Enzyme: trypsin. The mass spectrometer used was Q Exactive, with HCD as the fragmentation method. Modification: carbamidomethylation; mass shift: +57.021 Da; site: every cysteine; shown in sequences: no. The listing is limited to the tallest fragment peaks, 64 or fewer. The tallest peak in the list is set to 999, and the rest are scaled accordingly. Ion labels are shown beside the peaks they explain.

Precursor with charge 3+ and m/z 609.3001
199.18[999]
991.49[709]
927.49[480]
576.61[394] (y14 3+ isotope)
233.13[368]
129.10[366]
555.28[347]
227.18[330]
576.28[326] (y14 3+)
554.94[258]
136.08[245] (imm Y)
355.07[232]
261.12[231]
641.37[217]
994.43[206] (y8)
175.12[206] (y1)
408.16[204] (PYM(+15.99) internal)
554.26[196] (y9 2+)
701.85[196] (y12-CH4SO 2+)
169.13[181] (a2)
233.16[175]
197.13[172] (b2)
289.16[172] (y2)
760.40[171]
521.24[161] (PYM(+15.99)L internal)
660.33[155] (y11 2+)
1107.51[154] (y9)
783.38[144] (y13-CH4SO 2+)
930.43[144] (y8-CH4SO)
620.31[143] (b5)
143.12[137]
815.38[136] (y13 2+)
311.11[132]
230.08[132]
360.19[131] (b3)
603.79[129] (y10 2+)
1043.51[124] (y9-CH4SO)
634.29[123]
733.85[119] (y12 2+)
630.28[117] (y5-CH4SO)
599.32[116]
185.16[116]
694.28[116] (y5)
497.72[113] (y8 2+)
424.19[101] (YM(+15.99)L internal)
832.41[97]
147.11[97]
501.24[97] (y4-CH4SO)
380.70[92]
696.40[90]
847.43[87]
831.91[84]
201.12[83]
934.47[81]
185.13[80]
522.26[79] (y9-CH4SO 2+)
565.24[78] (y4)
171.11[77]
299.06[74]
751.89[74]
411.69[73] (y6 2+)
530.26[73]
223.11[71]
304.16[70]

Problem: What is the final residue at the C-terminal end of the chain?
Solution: Arginine (R).

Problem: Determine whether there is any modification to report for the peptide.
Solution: Yep: oxidation on M4 and oxidation on M12.

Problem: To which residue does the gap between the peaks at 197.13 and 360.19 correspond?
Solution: The residue matching the gap of 163.06 is tyrosine (Y), residue mass 163.06.

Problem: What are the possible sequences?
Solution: VPYM(+15.99)LVIGDKEM(+15.99)ENR - confident, 99%